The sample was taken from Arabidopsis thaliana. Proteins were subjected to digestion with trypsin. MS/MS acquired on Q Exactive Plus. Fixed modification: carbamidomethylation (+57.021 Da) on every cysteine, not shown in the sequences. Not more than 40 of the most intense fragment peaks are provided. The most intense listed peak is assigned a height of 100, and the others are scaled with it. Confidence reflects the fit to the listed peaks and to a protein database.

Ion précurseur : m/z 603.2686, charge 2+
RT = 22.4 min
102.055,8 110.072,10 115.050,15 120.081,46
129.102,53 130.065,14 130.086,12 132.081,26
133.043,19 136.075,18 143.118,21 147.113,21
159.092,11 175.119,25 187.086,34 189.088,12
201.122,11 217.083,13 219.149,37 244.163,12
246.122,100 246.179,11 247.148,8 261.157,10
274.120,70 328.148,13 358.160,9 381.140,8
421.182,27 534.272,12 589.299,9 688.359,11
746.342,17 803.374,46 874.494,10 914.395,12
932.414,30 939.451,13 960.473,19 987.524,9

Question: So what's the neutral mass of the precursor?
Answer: 1204.523 Da, from (m/z − 1.00728) × 2.

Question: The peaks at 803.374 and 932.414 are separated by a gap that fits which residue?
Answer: It works out to 129.040, which fits glutamate (E) (residue mass 129.043).

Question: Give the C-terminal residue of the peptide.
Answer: Lysine, symbol K.

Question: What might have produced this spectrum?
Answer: SWEGPDICNK
Est. probability: 99%

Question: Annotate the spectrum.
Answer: y1+ 147.113, y2+ 261.157, y4+ 534.272, y7+ 803.374, y8+ 932.414, b2+ 274.120, y1-H2O+ 129.102, y1-NH3+ 130.086, a2+ 246.122, imm. E 102.055, imm. C(cam) 133.043, imm. W 159.092

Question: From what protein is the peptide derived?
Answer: Leucine-rich repeat (LRR) family protein (AN1_LOCUS4092, A0A654EST8), residues 145 to 154 (other genes whose proteins hold it: 4).

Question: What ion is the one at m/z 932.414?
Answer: That peak, m/z 932.414, is y8+: the last 8 residues (EGPDICNK), charge 1+.